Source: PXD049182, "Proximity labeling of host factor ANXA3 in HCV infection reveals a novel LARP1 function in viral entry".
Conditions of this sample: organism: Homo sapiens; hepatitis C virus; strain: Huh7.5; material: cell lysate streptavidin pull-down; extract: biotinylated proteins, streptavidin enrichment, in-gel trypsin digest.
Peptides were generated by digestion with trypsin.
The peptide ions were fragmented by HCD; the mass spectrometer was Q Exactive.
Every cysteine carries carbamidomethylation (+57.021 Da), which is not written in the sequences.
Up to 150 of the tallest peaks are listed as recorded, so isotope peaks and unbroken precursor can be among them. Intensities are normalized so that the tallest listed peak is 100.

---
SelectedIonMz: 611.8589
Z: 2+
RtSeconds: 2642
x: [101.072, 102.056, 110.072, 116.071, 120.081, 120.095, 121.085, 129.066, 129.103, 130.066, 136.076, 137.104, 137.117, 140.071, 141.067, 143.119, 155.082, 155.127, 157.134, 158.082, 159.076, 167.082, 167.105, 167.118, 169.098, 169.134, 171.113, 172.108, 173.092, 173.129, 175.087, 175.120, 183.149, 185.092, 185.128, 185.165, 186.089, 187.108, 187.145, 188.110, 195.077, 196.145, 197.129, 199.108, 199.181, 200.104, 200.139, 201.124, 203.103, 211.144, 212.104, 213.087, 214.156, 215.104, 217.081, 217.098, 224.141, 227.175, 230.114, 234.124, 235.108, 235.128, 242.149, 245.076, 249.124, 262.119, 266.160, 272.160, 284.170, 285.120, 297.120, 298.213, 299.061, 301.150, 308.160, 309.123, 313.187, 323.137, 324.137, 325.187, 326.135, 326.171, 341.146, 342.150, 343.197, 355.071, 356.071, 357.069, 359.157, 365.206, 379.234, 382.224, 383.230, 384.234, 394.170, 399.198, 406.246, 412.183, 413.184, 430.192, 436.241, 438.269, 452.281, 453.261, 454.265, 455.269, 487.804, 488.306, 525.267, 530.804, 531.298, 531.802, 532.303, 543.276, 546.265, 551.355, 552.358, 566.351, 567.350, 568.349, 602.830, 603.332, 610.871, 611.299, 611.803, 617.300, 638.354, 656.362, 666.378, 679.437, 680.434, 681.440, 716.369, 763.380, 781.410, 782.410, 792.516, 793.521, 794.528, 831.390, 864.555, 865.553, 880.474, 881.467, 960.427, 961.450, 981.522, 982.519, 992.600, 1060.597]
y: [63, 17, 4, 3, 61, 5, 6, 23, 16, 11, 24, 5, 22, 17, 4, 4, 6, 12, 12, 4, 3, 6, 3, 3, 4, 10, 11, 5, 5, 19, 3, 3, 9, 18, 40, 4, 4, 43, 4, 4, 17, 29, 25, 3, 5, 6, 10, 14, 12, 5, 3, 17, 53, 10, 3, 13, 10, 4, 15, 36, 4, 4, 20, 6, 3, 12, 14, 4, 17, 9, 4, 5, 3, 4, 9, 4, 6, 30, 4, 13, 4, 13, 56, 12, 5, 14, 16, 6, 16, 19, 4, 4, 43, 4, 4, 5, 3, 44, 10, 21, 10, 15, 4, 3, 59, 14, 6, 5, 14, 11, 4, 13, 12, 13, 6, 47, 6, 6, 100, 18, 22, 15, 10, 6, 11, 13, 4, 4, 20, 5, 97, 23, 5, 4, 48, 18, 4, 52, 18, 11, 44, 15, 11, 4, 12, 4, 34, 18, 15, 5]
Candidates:
#1 ETQALILAPTR(+10)	very strong
Elemental formula: C47[13C]6H93N11[15N]4O17 | Explained intensity: 39% | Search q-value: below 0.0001 | Protein match: Eukaryotic initiation factor 4A-III (EIF4A3, P38919) | Stretches of unproven order: E1-Q3, P9-T10
Assigned peaks: 101.07 immonium Q, 102.06 a1, 167.12 y1-H2O, 185.13 y1, 203.10 a2, 213.09 b2-H2O, 298.21 int(ALI), 301.15 int(TQA), 313.19 int(QAL), 341.15 b3-H2O, 342.15 b3-H2O iso1, 359.16 b3, 383.23 y3, 384.23 y3 iso1, 412.18 b4-H2O, 413.18 b4-H2O iso1, 430.19 b4, 454.27 y4, 455.27 y4 iso1, 487.80 y9-H2O²⁺, 488.31 y9-H2O²⁺ iso1, 525.27 b5-H2O, 543.28 b5, 567.35 y5, 568.35 y5 iso1, 638.35 b6-H2O, 656.36 b6, 680.43 y6, 681.44 y6 iso1, 793.52 y7, 794.53 y7 iso1, 864.56 y8, 865.55 y8 iso1